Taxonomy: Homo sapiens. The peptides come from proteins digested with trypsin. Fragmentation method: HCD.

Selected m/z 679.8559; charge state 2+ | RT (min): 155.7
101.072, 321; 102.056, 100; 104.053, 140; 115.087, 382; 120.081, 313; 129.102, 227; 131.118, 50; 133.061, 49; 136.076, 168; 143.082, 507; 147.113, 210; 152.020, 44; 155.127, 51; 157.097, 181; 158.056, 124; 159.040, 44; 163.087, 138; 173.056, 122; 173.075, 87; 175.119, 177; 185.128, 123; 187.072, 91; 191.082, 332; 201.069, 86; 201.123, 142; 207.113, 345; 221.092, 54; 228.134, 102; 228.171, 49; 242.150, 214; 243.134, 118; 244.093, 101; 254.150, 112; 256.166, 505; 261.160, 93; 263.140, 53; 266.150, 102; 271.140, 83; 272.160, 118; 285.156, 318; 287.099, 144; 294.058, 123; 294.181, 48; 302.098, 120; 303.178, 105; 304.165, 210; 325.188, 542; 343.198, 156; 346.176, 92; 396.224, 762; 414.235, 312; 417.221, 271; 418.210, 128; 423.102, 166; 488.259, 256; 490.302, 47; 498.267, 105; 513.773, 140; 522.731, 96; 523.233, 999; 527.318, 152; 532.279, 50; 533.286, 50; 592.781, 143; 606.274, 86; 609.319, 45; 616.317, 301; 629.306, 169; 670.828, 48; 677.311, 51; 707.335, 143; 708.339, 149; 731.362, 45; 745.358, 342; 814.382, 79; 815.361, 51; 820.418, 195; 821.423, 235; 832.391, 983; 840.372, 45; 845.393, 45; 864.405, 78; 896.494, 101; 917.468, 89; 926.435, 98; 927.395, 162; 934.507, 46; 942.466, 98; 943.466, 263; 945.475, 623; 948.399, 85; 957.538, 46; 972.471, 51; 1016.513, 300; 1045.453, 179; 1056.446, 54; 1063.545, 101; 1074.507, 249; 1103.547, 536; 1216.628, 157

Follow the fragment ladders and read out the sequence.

Precursor at m/z 679.8559 and 2+, hence neutral mass 1357.697 Da.

y series (read from the C-terminus; start 19.018, water plus a proton):
y1 175.119: +156.101 = R
y2 303.178: +128.059 = Q
y3 417.221: +114.043 = N
y4 488.259: +71.038 = A
y5 616.317: +128.058 = Q
y6 745.358: +129.041 = E
y7 832.391: +87.033 = S
y8 945.475: +113.084 = L/I
y9 1016.513: +71.038 = A
y10 1103.547: +87.034 = S
y11 1216.628: +113.081 = L/I
The last y ion falls 142.08 short of MH+, which corresponds to possibly A + A

The b-ion series, read from the N-terminus, with a start of 1.007 (one proton):
b? 143.082: +142.075 = possibly A + A
b? 256.166: +113.084 = L/I
b? 343.198: +87.032 = S
b? 414.235: +71.037 = A
b? 527.318: +113.083 = L/I

So far the sequence reads [142.075]LSALSEQANQR, with masses in place of the unread parts. I and L are not distinguished.

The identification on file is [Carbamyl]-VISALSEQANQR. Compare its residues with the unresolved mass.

142.075 = [Carbamyl]-V (calculated 142.074)
The peptide's calculated mass is 1357.695 Da.

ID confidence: confident
Labelled peaks:
Q immonium	101.072
E immonium	102.056
a1	115.087
b1	143.082
y1	175.119
int. AL	185.128
int. IS	201.123
a2	228.171
int. ISA-H2O	254.150
b2	256.166
int. ISA	272.160
y2	303.178
b3-H2O	325.188
b3	343.198
b4-H2O	396.224
b4	414.235
y3	417.221
y4	488.259
b5	527.318
y5	616.317
y6	745.358
y7-H2O	814.382
y7-NH3	815.361
y7	832.391
y8	945.475
y9	1016.513
y10	1103.547
y11	1216.628